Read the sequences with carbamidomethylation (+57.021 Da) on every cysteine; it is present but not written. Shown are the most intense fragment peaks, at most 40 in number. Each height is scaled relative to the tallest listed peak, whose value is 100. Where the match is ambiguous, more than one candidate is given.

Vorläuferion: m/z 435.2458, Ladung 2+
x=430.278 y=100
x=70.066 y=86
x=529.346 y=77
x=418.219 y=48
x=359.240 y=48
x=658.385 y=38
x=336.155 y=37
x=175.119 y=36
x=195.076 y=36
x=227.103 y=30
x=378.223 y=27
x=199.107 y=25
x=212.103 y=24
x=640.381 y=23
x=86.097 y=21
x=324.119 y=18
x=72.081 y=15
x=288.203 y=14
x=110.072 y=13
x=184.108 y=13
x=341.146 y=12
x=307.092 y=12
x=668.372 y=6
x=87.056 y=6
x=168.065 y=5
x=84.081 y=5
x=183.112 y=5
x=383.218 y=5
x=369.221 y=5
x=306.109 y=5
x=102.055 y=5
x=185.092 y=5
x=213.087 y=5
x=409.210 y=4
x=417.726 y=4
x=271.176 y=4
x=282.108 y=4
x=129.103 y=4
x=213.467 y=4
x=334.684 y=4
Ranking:
1) NPEVAAIR 99%
Modifications: none; Monoisotopic mass: 868.4767 Da; Precursor error: +0.4 ppm; Matched intensity: 79%; Cleavages seen: 7 of 7; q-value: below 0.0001; Order not fixed by the main ion series: none
Ions assigned: 175.119 y1 +R, 288.203 y2 +I, 359.240 y3 +A, 430.278 y4 +A, 529.346 y5 +V, 658.385 y6 +E, 378.223 y7^2 +P, 212.103 b2 +NP, 341.146 b3 +E, 271.176 y2-NH3, 640.381 y6-H2O, 369.221 y7-H2O^2, 195.076 b2-NH3, 324.119 b3-NH3, 87.056 a1, 184.108 a2, 199.107 PE-CO internal, 227.103 PE internal, 70.066 immonium P, 72.081 immonium V, 86.097 immonium L/I, 102.055 immonium E

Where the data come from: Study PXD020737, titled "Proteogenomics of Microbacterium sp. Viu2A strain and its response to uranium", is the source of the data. Material from Microbacterium sp. was analysed. Sample conditions: strain: Viu2A. Protein digestion was performed with trypsin. Measurements were performed with Q Exactive HF as the instrument.